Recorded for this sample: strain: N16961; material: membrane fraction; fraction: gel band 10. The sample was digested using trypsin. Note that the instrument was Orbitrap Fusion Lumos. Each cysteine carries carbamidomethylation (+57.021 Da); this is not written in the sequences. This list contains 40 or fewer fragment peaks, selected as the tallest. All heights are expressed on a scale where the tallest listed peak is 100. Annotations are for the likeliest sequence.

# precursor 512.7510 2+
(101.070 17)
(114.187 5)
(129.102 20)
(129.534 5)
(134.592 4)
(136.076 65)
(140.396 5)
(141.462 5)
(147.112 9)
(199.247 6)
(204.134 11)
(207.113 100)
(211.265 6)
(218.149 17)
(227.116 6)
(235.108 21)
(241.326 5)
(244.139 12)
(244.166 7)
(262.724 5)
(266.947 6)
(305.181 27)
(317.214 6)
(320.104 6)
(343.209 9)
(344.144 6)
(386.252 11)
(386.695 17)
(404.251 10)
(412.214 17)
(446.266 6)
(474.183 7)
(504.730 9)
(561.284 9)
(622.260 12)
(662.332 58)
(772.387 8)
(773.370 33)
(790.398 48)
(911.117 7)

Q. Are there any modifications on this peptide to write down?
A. No, nothing to report.

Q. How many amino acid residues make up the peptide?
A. Residue count: 9.

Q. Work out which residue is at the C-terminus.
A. That is lysine (K).

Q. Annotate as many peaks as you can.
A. 101.070 [imm Q], 129.102 [y1-H2O], 136.076 [imm Y], 147.112 [y1], 207.113 [a2], 218.149 [y2], 235.108 [b2], 317.214 [y3], 344.144 [int. DEV], 386.695 [y7-H2O 2+], 446.266 [y4], 474.183 [int. QTDE], 561.284 [y5], 662.332 [y6], 772.387 [y7-H2O], 773.370 [y7-NH3], 790.398 [y7]

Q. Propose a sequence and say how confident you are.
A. {"AYQTDEVAK": "secure"}